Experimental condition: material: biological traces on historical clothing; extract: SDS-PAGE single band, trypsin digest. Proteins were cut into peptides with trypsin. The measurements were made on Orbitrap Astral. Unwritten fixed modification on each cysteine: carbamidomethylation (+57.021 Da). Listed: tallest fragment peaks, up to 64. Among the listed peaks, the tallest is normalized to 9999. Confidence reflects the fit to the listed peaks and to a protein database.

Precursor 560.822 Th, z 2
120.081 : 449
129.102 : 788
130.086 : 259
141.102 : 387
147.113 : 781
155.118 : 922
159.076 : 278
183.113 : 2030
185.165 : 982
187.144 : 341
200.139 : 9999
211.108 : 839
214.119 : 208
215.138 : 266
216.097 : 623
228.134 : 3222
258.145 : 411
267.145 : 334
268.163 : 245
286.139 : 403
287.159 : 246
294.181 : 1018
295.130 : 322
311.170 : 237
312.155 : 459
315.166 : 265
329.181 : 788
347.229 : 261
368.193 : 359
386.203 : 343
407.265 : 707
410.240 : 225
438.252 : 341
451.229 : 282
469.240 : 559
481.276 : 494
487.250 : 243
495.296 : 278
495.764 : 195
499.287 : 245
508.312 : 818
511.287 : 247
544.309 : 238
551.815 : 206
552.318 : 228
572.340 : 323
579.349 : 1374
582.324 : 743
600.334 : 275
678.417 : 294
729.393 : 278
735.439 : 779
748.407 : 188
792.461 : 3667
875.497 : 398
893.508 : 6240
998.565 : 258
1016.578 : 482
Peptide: NLTGGVATLFK
Reliability: near certain, 99%
Elemental formula: C51H85N13O15 | Calculated monoisotopic mass: 1119.6288 Da | Backbone bonds with an ion: 9 of 10 | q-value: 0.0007 | Observed mass: 1119.629 Da | Residues whose order the peaks leave open: N1-L2
Fragment ions: 120.081 immonium F, 129.102 y1-H2O, 130.086 y1-NH3, 147.113 y1, 159.076 internal TG, 187.144 internal LT-CO, 200.139 a2, 211.108 b2-NH3, 214.119 internal GGV, 215.138 internal LT, 216.097 internal TGG, 228.134 b2, 294.181 y2, 311.170 b3-H2O, 312.155 b3-NH3, 315.166 internal TGGV, 329.181 b3, 368.193 b4-H2O, 386.203 b4, 407.265 y3, 438.252 y9-H2O(2+), 508.312 y4, 551.815 precursor-H2O(2+), 552.318 precursor-H2O(2+) 13C, 579.349 y5, 678.417 y6, 735.439 y7, 792.461 y8, 875.497 y9-H2O, 893.508 y9